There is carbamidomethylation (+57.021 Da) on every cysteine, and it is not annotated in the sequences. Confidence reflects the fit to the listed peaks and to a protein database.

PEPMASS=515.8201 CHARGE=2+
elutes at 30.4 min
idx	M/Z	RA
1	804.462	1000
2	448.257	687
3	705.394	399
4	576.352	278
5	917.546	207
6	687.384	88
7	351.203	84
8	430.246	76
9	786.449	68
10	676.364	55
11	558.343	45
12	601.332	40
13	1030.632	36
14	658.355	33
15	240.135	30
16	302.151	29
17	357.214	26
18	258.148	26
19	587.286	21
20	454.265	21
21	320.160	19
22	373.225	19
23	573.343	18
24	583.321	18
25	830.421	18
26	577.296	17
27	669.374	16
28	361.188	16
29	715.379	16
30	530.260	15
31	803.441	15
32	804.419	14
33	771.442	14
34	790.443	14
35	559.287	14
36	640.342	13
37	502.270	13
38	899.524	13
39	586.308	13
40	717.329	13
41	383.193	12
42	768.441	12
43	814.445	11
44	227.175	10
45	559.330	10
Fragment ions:
| m/z | ion |
|---|---|
| 351.203 | y3+ |
| 448.257 | y4+ |
| 576.352 | y5+ |
| 705.394 | y6+ |
| 804.462 | y7+ |
| 917.546 | y8+ |
| 227.175 | b2+ |
| 430.246 | y4-H2O+ |
| 559.330 | y5-NH3+ |
| 687.384 | y6-H2O+ |
| 786.449 | y7-H2O+ |
| 1030.632 | precursor+ |
| 302.151 | int. PFG |
| 357.214 | int. VEK |
| 373.225 | int. KPF |
| 454.265 | int. VEKP |
| 502.270 | int. EKPF |
Top candidate: LIVEKPFGK
How sure: 99%
Molecular formula: C50H83N11O12
Calculated monoisotopic mass: 1029.6223 Da
Cleavages seen: 6 of 8
Precursor neutral mass: 1029.626 Da

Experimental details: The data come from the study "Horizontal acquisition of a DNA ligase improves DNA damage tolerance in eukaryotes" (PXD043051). Taxon: Adineta vaga. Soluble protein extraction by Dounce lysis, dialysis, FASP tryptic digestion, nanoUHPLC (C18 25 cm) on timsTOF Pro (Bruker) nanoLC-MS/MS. Experimental condition: material: whole animal soluble protein extract. The protein sample was treated with trypsin for digestion. Which instrument? timsTOF Pro.